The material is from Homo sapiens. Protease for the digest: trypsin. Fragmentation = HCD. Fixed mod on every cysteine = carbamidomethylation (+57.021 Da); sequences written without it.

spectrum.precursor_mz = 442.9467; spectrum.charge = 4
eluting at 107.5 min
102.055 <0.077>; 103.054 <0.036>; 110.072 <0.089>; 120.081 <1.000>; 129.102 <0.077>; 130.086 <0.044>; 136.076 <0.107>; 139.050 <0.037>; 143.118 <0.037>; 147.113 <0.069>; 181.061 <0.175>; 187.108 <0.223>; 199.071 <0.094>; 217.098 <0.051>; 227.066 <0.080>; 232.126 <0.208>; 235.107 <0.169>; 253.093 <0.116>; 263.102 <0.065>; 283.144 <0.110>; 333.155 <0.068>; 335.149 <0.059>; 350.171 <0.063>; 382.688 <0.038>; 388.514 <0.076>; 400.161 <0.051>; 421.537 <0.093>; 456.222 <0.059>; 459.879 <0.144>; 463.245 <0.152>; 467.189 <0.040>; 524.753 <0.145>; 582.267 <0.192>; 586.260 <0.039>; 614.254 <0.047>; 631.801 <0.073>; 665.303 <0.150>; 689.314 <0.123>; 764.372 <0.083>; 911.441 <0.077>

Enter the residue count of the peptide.
14 residues long.

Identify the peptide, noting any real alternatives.
EDFDVDHFVSDCRK (confidence 99%)

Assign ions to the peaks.
147.113 y1; 463.245 y3; 232.126 y3²⁺; 665.303 y5; 333.155 y5²⁺; 764.372 y6; 382.688 y6²⁺; 911.441 y7; 456.222 y7²⁺; 524.753 y8²⁺; 350.171 y8³⁺; 582.267 y9²⁺; 388.514 y9³⁺; 631.801 y10²⁺; 421.537 y10³⁺; 689.314 y11²⁺; 459.879 y11³⁺; 129.102 y1-H2O; 130.086 y1-NH3; 227.066 b2-H2O; 102.055 a1; 187.108 internal-VS; 235.107 internal-DF-CO; 253.093 internal-DH; 263.102 internal-DF; 400.161 internal-DHF; 467.189 internal-DVDH; 110.072 immonium H; 120.081 immonium F

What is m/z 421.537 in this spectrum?
Ion: y10³⁺. m/z: 421.537. Corresponds to the last 10 residues (VDHFVSDCRK), charge 3+.

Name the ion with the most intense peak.
The peak at m/z 120.081 is the ion immonium F, which here means the immonium ion of phenylalanine.

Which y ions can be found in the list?
y1, y3, y5, y6, y7, y8, y9, y10 and y11.